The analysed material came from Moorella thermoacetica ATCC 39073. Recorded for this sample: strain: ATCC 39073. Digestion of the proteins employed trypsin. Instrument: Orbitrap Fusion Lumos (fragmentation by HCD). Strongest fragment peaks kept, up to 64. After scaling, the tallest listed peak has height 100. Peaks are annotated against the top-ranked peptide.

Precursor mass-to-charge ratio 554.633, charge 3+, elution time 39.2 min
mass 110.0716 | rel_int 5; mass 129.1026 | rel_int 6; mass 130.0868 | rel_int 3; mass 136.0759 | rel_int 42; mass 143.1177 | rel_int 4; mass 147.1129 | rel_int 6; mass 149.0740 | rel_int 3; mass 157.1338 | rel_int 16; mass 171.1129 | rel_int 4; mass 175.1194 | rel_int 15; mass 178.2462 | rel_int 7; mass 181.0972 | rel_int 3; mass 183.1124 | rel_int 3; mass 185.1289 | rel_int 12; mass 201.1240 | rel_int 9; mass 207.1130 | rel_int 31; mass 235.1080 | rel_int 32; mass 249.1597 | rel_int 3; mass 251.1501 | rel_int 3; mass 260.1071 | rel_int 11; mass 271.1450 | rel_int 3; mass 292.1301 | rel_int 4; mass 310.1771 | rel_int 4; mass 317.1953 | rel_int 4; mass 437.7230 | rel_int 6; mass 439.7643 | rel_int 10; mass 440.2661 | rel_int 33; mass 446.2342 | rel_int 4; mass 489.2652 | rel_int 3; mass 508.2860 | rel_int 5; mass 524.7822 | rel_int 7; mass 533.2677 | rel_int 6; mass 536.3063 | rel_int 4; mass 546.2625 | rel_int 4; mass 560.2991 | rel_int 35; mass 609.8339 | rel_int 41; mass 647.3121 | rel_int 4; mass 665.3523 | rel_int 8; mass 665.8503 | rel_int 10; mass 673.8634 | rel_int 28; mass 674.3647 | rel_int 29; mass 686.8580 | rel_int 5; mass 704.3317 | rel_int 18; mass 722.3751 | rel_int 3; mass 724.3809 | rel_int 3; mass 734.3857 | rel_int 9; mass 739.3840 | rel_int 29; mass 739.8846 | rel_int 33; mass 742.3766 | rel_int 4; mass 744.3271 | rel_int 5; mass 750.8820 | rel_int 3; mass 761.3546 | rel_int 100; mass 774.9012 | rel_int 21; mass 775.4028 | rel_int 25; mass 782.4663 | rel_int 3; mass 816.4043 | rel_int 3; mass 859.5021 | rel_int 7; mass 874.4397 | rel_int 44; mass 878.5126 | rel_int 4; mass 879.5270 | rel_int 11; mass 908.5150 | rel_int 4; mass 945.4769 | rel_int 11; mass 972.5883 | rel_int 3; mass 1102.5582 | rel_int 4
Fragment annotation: 175.1194 y1 +R, 508.2860 y4 +YVA, 734.3857 y6 +PE, 489.2652 y8++ +SR, 524.7822 y9++ +A, 560.2991 y10++ +A, 609.8339 y11++ +V, 673.8634 y12++ +Q, 739.3840 y13++ +M, 774.9012 y14++ +A, 185.1289 b2 +LA, 1102.5582 y10-NH3, 665.3523 y12-NH3++, 157.1338 a2, 136.0759 imm Y, 665.8503 y12-NH3++ iso1, 674.3647 y12++ iso1, 739.8846 y13++ iso1, 775.4028 y14++ iso1
Putative peptide: LAMQVAASRPEYVAR
Confidence in the match: 99%
PTMs: none; Calculated monoisotopic mass: 1660.8719 Da; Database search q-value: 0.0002; Termini: one end was not made by the enzyme